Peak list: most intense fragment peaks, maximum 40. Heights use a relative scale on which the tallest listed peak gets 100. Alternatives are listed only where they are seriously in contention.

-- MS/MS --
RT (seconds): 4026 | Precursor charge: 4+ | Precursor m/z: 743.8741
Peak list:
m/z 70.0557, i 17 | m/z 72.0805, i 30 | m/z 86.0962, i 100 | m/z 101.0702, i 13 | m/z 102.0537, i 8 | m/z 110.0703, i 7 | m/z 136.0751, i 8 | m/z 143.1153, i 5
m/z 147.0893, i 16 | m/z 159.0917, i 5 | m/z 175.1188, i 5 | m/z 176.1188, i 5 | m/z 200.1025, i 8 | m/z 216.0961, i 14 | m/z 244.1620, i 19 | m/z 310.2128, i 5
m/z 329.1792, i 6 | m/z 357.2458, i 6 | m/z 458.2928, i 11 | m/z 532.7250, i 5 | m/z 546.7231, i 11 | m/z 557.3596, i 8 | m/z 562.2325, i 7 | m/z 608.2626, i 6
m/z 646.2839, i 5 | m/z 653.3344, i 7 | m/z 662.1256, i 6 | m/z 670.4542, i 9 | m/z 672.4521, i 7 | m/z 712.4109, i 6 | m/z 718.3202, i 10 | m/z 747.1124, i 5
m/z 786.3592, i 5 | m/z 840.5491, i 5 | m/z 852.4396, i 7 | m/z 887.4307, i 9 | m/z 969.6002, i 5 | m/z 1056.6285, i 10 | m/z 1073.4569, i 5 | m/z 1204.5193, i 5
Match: FMGPEGVGNDSISQIAQNASEGLLVTLPK, 90%
Mods: none; Molecular formula: C129H210N34O44S; Theoretical neutral mass: 2971.4961 Da; Share of listed intensity explained: 64%; Cleavages seen: 11 of 28; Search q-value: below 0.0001; From protein: Branched-chain amino acids ABC transporter-periplasmic leucine binding subunit (livK, Q88NR4); Neutral mass: 2971.467 Da
What each peak is: y2 244.1620, y3 357.2458, y4 458.2928, y5 557.3596, y6 670.4542, y8 840.5491, y9 969.6002, y10 1056.6285, b5 562.2325, b7 718.3202, b12 1204.5193, AQ internal 200.1025, SQ internal 216.0961, ISQ internal 329.1792, imm. V 72.0805, imm. L/I 86.0962, imm. Q 101.0702, imm. E 102.0537

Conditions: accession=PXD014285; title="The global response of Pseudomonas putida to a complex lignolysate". The sample was obtained from Pseudomonas putida KT2440. The peptides result from digestion with trypsin. The instrument was 6550 iFunnel Q-TOF LC/MS.